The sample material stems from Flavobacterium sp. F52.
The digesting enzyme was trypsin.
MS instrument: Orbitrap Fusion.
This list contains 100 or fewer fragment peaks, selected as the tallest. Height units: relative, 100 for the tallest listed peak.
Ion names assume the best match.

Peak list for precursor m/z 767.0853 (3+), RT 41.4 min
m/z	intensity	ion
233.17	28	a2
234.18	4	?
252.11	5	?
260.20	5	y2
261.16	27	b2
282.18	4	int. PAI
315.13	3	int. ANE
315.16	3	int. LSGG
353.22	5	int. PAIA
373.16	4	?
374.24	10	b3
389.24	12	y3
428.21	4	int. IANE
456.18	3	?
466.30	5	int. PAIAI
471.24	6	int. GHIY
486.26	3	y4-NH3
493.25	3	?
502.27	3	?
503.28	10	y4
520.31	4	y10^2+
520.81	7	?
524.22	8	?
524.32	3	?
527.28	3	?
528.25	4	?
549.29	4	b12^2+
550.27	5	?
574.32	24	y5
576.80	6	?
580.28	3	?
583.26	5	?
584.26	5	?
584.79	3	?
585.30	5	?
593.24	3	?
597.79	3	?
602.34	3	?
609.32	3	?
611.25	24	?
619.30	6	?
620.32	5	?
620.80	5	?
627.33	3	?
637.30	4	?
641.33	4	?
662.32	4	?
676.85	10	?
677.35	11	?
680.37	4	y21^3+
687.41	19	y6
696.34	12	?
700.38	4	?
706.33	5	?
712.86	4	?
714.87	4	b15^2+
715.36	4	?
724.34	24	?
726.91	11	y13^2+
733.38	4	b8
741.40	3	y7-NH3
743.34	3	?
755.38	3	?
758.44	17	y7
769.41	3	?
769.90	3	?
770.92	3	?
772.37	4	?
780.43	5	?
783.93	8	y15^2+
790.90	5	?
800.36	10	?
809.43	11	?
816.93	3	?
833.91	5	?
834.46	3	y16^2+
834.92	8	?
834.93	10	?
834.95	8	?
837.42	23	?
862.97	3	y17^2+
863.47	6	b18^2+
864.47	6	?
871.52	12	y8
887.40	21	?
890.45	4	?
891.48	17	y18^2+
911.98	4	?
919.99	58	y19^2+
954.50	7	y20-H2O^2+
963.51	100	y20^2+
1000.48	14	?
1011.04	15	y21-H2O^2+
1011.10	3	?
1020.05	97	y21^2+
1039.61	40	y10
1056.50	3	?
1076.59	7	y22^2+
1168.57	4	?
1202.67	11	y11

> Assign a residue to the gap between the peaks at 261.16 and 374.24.
They sit 113.08 apart, and that matches leucine or isoleucine (L/I) (residue mass 113.08).

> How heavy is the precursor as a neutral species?
2298.234 Da = 3 × (m/z − 1.00728).

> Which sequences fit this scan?
FILSGGGTGGHIYPAIAIANELK (0.85); alternatively FIISGGGTGGHIYPAIAIANEIK (0.15)